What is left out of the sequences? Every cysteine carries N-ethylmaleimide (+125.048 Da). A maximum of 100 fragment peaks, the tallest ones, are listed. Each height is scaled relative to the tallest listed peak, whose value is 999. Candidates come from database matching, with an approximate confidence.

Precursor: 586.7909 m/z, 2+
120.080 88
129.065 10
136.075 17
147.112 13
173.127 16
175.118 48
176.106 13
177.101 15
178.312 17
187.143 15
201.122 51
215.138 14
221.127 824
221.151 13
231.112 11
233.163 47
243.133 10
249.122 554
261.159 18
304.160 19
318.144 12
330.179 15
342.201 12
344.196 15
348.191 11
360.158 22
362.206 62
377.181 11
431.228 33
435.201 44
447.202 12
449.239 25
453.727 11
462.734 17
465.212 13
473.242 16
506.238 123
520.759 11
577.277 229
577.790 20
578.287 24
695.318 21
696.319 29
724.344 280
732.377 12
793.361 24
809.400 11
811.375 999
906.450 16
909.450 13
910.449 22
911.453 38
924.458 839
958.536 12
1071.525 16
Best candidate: TFISFAAMER
Confidence in the match: 99%
Mods: none
Monoisotopic mass: 1171.5696 Da
Intensity explained: 92%
Bonds covered: 9 of 9
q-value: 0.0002
Identified fragments:
175.12  y1
304.16  y2
435.20  y3
506.24  y4
577.28  y5
724.34  y6
811.38  y7
924.46  y8
462.73  y8^2+
1071.53  y9
249.12  b2
362.21  b3
449.24  b4
793.36  y7-H2O
906.45  y8-H2O
453.73  y8-H2O^2+
231.11  b2-H2O
344.20  b3-H2O
431.23  b4-H2O
221.13  a2
577.79  prec-H2O^2+
173.13  int IS-CO
201.12  int IS
233.16  int FI-CO
261.16  int FI
330.18  int FIS-H2O
348.19  int FIS
377.18  int SFAA
120.08  imm(F)
578.29  prec-H2O^2+ M+1

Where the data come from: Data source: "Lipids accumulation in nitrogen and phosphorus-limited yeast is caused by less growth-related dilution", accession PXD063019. Species listed for the study: Yarrowia lipolytica and Rhodotorula toruloides. Recorded for this sample: strain: IFO0880; material: cells; method: label-free data-dependent acquisition, Orbitrap Fusion Lumos. Enzymatic digestion was performed using trypsin. Fragmented by HCD.